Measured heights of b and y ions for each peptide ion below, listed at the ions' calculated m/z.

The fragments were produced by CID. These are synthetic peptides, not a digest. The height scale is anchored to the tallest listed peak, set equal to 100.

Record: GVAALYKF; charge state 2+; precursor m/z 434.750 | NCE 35
157.097	9	b_2
166.086	48	y_1
228.134	9	b_3
294.181	5	y_2
299.171	12	b_4
321.186	1	y_5²⁺
352.211	29	b_7²⁺
356.705	10	y_6²⁺
406.239	4	y_7²⁺
412.255	30	b_5
457.245	29	y_3
570.329	21	y_4
575.319	22	b_6
641.366	14	y_5
703.414	100	b_7
712.403	32	y_6

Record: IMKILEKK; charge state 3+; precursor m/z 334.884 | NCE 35
147.113	5	y_1
187.117	1	b_3²⁺
245.132	5	b_2
259.171	2	y_4²⁺
275.208	5	y_2
300.201	2	b_5²⁺
315.713	7	y_5²⁺
373.227	2	b_3
379.760	47	y_6²⁺
404.250	4	y_3
428.770	5	b_7²⁺
445.281	100	y_7²⁺
486.311	2	b_4
517.334	3	y_4
630.419	5	y_5

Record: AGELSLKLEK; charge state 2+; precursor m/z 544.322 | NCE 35
258.108	34	b_3
276.155	7	y_2
359.229	3	y_6²⁺
371.193	14	b_4
389.239	7	y_3
406.747	5	b_8²⁺
415.771	18	y_7²⁺
458.225	10	b_5
471.269	35	b_9²⁺
480.292	31	y_8²⁺
508.803	68	y_9²⁺
517.334	69	y_4
571.309	12	b_6
630.419	34	y_5
699.404	12	b_7
717.451	100	y_6
812.488	8	b_8
830.535	45	y_7
941.530	15	b_9
959.577	17	y_8
1016.599	2	y_9

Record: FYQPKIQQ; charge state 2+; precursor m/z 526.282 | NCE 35
275.135	2	y_2
311.139	25	b_2
371.216	14	y_6²⁺
388.219	2	y_3
389.218	1	b_6²⁺
439.198	39	b_3
452.748	19	y_7²⁺
516.314	3	y_4
613.367	100	y_5
741.425	29	y_6
777.429	5	b_6
905.488	16	b_7

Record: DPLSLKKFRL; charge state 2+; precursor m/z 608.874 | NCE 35
326.171	1	b_3
402.776	3	y_6²⁺
413.203	1	b_4
435.271	3	y_3
446.292	5	y_7²⁺
502.834	8	y_8²⁺
526.287	2	b_5
543.327	15	b_9²⁺
551.361	100	y_9²⁺
563.366	11	y_4
691.461	7	y_5
782.477	3	b_7
804.545	6	y_6
891.577	6	y_7

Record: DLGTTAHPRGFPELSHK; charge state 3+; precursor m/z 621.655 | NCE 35
229.118	6	b_2
286.140	2	b_3
387.187	3	b_4
475.246	2	b_9²⁺
484.288	3	y_4
488.235	1	b_5
535.791	1	y_9²⁺
559.272	3	b_6
577.291	15	b_11²⁺
584.317	12	y_10²⁺
613.330	4	y_5
652.847	11	y_11²⁺
688.365	13	y_12²⁺
690.339	4	b_13²⁺
696.331	5	b_7
710.383	3	y_6
738.889	17	y_13²⁺
746.881	1	b_14²⁺
789.413	13	y_14²⁺
790.397	4	b_15²⁺
817.924	100	y_15²⁺
858.926	10	b_16²⁺

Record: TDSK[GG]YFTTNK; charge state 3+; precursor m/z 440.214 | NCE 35
147.113	2	y_1
217.082	20	b_2
232.129	5	y_4²⁺
261.156	9	y_2
273.630	7	b_4²⁺
304.114	3	b_3
305.663	20	y_5²⁺
355.161	29	b_5²⁺
362.203	18	y_3
387.195	12	y_6²⁺
428.695	100	b_6²⁺
463.251	65	y_4
479.219	8	b_7²⁺
508.264	3	y_7²⁺
529.743	7	b_8²⁺
546.252	9	b_4
551.780	30	y_8²⁺
586.765	8	b_9²⁺
609.293	5	y_9²⁺
610.320	30	y_5
709.315	14	b_5
773.383	4	y_6
856.384	2	b_6

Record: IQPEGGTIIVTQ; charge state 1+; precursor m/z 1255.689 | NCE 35
683.336	4	b_7
731.430	2	y_7
788.451	4	y_8
796.420	20	b_8
909.504	37	b_9
1008.572	60	b_10
1014.547	100	y_10
1109.620	23	b_11

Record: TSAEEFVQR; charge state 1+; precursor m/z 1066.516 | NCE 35
303.178	1	y_2
389.167	3	b_4
402.246	4	y_3
518.209	6	b_5
549.314	83	y_4
665.278	9	b_6
678.357	100	y_5
764.346	10	b_7
807.400	5	y_6
878.437	17	y_7
892.405	3	b_8
965.469	8	y_8

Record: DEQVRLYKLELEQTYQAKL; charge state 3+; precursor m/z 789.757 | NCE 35
245.077	3	b_2
260.197	7	y_2
311.682	3	y_5²⁺
331.234	9	y_3
371.198	8	b_6²⁺
373.135	5	b_3
426.235	1	y_7²⁺
452.730	3	b_7²⁺
459.293	10	y_4
472.204	5	b_4
490.756	1	y_8²⁺
516.777	3	b_8²⁺
547.298	4	y_9²⁺
573.319	30	b_9²⁺
622.356	21	y_5
628.305	14	b_5
637.841	25	b_10²⁺
668.361	7	y_11²⁺
694.383	13	b_11²⁺
723.404	40	y_6
732.409	23	y_12²⁺
741.389	27	b_6
758.904	23	b_12²⁺
813.940	6	y_13²⁺
822.933	10	b_13²⁺
851.462	24	y_7
870.483	2	y_14²⁺
873.457	18	b_14²⁺
904.452	90	b_7
948.533	4	y_15²⁺
954.989	21	b_15²⁺
980.505	45	y_8
998.067	9	y_16²⁺
1019.018	67	b_16²⁺
1032.547	26	b_8
1054.537	100	b_17²⁺
1062.097	11	y_17²⁺
1093.589	30	y_9
1118.584	25	b_18²⁺
1145.631	9	b_9
1222.631	20	y_10
1274.674	8	b_10
1335.715	8	y_11
1387.758	2	b_11
1516.801	3	b_12

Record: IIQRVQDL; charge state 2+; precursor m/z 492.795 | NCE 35
227.175	23	b_2
247.129	25	y_2
305.705	1	b_5²⁺
315.682	1	y_5²⁺
355.234	7	b_3
369.735	5	b_6²⁺
375.187	9	y_3
379.711	100	y_6²⁺
427.248	85	b_7²⁺
436.253	60	y_7²⁺
474.256	42	y_4
511.335	8	b_4
610.404	16	b_5
630.357	19	y_5
738.462	45	b_6
758.416	76	y_6
853.489	12	b_7
871.500	6	y_7

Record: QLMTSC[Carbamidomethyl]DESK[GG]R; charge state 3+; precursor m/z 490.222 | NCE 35
175.119	3	y_1
242.150	3	b_2
252.648	3	y_3²⁺
317.169	5	y_4²⁺
373.190	2	b_3
374.683	7	y_5²⁺
417.257	7	y_2
454.698	22	y_6²⁺
474.238	6	b_4
498.214	33	y_7²⁺
504.289	24	y_3
548.738	100	y_8²⁺
561.270	1	b_5
614.258	50	y_9²⁺
633.331	10	y_4
670.800	2	y_10²⁺
748.358	12	y_5

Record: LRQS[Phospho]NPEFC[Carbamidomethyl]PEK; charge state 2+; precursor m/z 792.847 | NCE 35
270.192	21	b_2
276.155	9	y_2
373.208	68	y_3
388.676	6	b_6²⁺
398.251	26	b_3
405.179	5	y_6²⁺
453.197	5	b_7²⁺
533.239	46	y_4
565.249	8	b_4
594.226	8	y_9²⁺
606.747	13	b_9²⁺
655.273	4	b_10²⁺
658.255	3	y_10²⁺
679.292	33	b_5
680.307	46	y_5
719.795	7	b_11²⁺
736.305	24	y_11²⁺
776.345	24	b_6
809.350	3	y_6
905.388	18	b_7
906.403	100	y_7
1020.445	52	y_8
1052.456	36	b_8
1187.444	7	y_9
1212.487	43	b_9
1309.540	1	b_10
1315.502	2	y_10
1438.582	7	b_11